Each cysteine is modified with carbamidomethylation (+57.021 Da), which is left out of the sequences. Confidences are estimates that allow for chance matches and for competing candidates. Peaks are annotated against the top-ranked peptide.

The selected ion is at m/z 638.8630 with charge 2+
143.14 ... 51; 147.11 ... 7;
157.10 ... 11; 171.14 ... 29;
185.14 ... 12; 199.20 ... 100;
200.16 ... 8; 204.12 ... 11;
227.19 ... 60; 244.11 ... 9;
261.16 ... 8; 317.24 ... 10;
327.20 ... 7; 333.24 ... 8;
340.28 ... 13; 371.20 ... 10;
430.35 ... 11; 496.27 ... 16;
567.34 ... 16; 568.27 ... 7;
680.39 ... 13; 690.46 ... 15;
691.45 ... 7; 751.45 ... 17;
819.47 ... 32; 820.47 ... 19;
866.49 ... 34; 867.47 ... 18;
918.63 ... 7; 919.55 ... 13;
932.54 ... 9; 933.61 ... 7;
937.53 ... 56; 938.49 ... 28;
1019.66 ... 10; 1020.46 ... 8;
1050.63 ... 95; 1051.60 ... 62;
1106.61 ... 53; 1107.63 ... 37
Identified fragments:
147.11 y1+ +K
333.24 y3+ +GE
496.27 y4+ +Y
567.34 y5+ +A
680.39 y6+ +L
751.45 y7+ +A
866.49 y8+ +D
937.53 y9+ +A
1050.63 y10+ +L
227.19 b2+ +LI
340.28 b3+ +L
919.55 y9-H2O+
199.20 a2+
568.27 y5+ 13C
867.47 y8+ 13C
938.49 y9+ 13C
1051.60 y10+ 13C
Best hit: LILADALAYGEK (secure)
PTMs: none | Intensity explained: 60% | Bonds covered: 9 of 11 | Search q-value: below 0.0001 | Protein: Probable cytosol aminopeptidase (pepA, A9A408) | Order taken from the database: G10-E11

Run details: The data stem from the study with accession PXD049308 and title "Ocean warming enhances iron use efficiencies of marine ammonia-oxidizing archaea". In terms of species, the sample is from Nitrosopumilus maritimus SCM1. Conditions of this sample: strain: SCM1; material: whole cells; medium: trace metal clean medium with 1 mM ammonia. The digesting enzyme was trypsin. Tandem mass spectra were obtained on Orbitrap Fusion. Fragment masses are of low resolution, good to about 0.5 m/z.